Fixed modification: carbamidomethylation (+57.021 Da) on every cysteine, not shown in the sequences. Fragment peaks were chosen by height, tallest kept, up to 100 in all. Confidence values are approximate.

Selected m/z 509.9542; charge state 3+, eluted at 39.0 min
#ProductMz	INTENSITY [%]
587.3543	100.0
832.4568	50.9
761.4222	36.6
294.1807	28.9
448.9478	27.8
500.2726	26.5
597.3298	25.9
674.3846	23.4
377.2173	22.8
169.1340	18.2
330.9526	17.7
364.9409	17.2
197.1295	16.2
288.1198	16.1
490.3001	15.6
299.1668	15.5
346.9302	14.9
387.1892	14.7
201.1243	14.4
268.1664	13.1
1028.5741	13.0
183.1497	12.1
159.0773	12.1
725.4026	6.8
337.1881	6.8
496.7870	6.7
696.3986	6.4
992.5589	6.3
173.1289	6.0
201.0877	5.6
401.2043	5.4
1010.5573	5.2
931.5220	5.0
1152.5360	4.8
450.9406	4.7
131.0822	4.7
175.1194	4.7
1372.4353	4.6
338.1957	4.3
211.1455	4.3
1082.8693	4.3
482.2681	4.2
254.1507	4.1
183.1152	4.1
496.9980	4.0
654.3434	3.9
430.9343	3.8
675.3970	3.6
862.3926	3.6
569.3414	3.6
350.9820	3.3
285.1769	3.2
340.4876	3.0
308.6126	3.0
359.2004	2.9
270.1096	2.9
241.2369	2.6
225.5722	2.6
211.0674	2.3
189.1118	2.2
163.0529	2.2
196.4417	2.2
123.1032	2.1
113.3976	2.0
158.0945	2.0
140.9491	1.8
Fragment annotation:
131.08  internal-SA-CO
158.09  y1-NH3
159.08  internal-SA
169.13  internal-VP-CO
173.13  a2
175.12  y1
183.12  b2-H2O
183.15  internal-PI-CO
189.11  y3++
197.13  internal-VP
201.09  internal-AE
201.12  b2
211.15  internal-PI
254.15  b3-H2O
268.17  internal-PVA
270.11  internal-SAE-H2O
285.18  y5-H2O++
288.12  internal-SAE
294.18  y5++
359.20  y3-H2O
377.22  y3
387.19  internal-SAEV
401.20  b4
482.27  b5-H2O
490.30  y4
500.27  b5
569.34  y5-H2O
587.35  y5
597.33  b6
674.38  y6
696.40  b7
761.42  y7
832.46  y8
931.52  y9
1010.56  y10-H2O
1028.57  y10
Likeliest peptide: LSAEVPVASSPITTR [very high]
Chemical formula: C66H114N18O23
Calculated mass: 1526.8304 Da
Error: +6.8 ppm
Matched intensity: 74%
Protein: Cell division cycle protein 20 homolog B (CDC20B, Q86Y33)
Neutral mass: 1526.841 Da
Residues whose order the peaks leave open: L1-S2, A3-E4

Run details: Sample origin: Homo sapiens. Protease for the digest: trypsin. Peptide fragmentation: HCD.